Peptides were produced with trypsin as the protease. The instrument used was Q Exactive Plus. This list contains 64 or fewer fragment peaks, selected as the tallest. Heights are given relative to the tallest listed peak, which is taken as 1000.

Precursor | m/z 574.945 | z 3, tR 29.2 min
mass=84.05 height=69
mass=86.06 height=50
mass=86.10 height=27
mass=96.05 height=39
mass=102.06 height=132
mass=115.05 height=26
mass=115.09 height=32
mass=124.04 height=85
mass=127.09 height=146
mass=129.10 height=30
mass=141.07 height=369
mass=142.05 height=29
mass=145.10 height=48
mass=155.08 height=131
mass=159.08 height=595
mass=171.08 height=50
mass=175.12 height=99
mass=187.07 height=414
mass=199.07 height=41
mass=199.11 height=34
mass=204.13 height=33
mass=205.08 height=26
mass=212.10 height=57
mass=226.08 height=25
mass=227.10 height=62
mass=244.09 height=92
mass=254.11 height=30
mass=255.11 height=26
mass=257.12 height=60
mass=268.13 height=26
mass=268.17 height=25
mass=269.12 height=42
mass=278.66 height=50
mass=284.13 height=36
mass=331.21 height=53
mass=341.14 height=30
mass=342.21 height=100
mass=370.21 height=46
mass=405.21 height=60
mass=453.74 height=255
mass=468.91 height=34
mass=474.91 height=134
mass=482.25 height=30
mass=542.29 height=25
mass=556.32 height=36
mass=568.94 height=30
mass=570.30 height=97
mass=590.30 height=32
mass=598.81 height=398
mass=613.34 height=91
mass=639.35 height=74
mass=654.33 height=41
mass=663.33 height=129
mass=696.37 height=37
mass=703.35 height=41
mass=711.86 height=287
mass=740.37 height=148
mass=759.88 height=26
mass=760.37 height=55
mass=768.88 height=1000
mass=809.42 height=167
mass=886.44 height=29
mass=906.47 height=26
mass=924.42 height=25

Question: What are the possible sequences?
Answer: GEGGPQ(deam)GPRGSEGPQGVR (confidence 99%)

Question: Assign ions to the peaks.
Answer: 175.12 -> y1; 331.21 -> y3; 556.32 -> y5; 278.66 -> y5(2+); 613.34 -> y6; 886.44 -> y9; 570.30 -> y11(2+); 598.81 -> y12(2+); 663.33 -> y13(2+); 711.86 -> y14(2+); 740.37 -> y15(2+); 768.88 -> y16(2+); 187.07 -> b2; 244.09 -> b3; 590.30 -> y12-NH3(2+); 654.33 -> y13-H2O(2+); 703.35 -> y14-NH3(2+); 759.88 -> y16-H2O(2+); 760.37 -> y16-NH3(2+); 226.08 -> b3-H2O; 159.08 -> a2; 568.94 -> prec-H2O(3+); 115.05 -> int(GG); 127.09 -> int(GP-CO); 155.08 -> int(GP); 199.11 -> int(PQ(deam)-CO); 212.10 -> int(GGP); 227.10 -> int(PQ(deam)); 284.13 -> int(GPQ(deam)); 341.14 -> int(EGGP); 84.05 -> Imm-E-H2O; 102.06 -> Imm-E

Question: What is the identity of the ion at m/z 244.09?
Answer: m/z 244.09 is identified as b3, representing the first 3 residues (GEG), charge 1+.